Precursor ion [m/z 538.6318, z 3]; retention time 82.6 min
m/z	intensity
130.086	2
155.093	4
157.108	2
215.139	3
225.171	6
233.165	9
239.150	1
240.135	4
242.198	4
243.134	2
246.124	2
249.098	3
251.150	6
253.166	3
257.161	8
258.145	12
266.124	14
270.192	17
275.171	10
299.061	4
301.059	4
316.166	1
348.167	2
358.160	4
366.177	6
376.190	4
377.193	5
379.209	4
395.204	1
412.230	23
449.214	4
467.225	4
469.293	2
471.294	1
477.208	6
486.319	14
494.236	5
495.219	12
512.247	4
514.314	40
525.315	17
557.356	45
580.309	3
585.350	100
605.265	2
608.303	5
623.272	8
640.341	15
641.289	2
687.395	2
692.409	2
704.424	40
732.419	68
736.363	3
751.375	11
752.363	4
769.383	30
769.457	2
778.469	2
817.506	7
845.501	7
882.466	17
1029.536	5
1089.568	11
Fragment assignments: y2+ 275.171, y3+ 412.230, y4+ 525.315, y5+ 640.341, y6+ 769.383, y7+ 882.466, y8+ 1029.536, b2+ 270.192, b4+ 514.314, b5+ 585.350, b6+ 732.419, b7+ 845.501, b9+ 1089.568, y1-NH3+ 130.086, y2-H2O+ 257.161, y2-NH3+ 258.145, y3-NH3+ 395.204, y6-H2O+ 751.375, y6-NH3+ 752.363, y6-H2O++ 376.190, b2-NH3+ 253.166, a2+ 242.198, a4+ 486.319, a5+ 557.356, a6+ 704.424, a7+ 817.506, int(LE-CO) 215.139, int(LE) 243.134, int(IH) 251.150, int(HQ) 266.124, int(PFA) 316.166, int(LED) 358.160, int(DIH) 366.177, int(IHQ) 379.209, int(DIHQ) 494.236, int(EDIH) 495.219
Suggested sequence: RLPFAFLEDIHQK
Conf.: very high, 99%
Mods: none; Elemental formula: C76H116N20O19; Calculated mass: 1612.8726 Da; Precursor error: +0.6 ppm; Explained intensity: 85%; Bonds covered: 9 of 12; Species: Cajanus cajan; Precursor neutral mass: 1612.874 Da; Stretches of unproven order: R1-L2, P3-F4, Q12-K13

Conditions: Sample organism: Cajanus cajan. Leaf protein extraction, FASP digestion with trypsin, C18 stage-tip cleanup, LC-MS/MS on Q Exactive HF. Proteolysis: trypsin. Acquisition instrument: Q Exactive HF.